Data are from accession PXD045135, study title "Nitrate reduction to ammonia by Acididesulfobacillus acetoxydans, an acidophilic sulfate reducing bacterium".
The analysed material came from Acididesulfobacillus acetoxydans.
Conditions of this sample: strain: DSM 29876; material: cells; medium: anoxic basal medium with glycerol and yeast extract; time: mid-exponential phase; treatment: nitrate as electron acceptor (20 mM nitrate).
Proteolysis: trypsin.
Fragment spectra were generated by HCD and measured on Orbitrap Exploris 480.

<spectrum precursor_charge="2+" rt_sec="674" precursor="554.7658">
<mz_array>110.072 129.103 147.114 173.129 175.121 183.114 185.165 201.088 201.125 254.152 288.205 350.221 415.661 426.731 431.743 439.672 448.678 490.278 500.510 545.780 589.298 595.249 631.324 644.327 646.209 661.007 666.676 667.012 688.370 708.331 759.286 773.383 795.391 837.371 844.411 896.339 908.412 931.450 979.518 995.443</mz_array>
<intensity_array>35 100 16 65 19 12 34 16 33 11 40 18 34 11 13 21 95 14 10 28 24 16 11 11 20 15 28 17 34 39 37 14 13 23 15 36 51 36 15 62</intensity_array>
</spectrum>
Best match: ISAELDM[Oxidation]EGK
Match probability: 99%
Error: +4.7 ppm | Bonds covered: 6 of 9 | Organism: Acididesulfobacillus acetoxydans | Precursor neutral mass: 1107.517 Da | Residues whose order the peaks leave open: D6-G9
Fragment annotation: 147.114 [y(1)], 595.249 [y(5)], 708.331 [y(6)], 837.371 [y(7)], 908.412 [y(8)], 995.443 [y(9)], 201.125 [b(2)], 129.103 [y(1)-H2O], 644.327 [y(6)-CH4SO], 844.411 [y(8)-CH4SO], 931.450 [y(9)-CH4SO], 183.114 [b(2)-H2O], 254.152 [b(3)-H2O], 173.129 [a(2)]